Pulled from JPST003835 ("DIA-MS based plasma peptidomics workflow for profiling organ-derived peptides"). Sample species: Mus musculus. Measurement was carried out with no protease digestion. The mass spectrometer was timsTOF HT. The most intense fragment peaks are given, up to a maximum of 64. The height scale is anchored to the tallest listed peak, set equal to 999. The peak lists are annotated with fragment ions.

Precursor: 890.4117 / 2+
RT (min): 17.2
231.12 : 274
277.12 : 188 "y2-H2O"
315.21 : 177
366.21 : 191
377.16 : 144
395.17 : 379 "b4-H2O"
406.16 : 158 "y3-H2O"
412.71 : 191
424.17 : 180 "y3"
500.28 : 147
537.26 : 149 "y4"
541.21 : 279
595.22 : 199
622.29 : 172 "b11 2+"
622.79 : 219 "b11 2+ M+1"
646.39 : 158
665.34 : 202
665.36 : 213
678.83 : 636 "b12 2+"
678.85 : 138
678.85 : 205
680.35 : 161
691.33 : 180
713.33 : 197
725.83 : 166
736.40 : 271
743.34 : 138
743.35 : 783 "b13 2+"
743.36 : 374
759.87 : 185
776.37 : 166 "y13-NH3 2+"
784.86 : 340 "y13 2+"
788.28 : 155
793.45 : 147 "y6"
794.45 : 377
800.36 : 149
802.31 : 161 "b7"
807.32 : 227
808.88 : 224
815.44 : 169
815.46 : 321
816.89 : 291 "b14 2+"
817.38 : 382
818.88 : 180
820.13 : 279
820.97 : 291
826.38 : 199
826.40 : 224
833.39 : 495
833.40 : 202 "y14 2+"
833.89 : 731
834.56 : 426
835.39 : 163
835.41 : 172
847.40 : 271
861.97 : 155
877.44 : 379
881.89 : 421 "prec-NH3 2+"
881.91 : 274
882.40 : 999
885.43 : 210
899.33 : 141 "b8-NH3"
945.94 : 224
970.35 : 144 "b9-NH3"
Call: NPSNEEMNAKKIEFE
Posterior probability: 98%
Competing matches: none found
Mods: none; Calculated mass: 1778.8145 Da; Precursor error: -3.2 ppm; Protein match: Myosin light chain 1/3, skeletal muscle isoform (Myl1, P05977); Organism: Mus musculus; Residues whose order the peaks leave open: S3-M7, N8-A9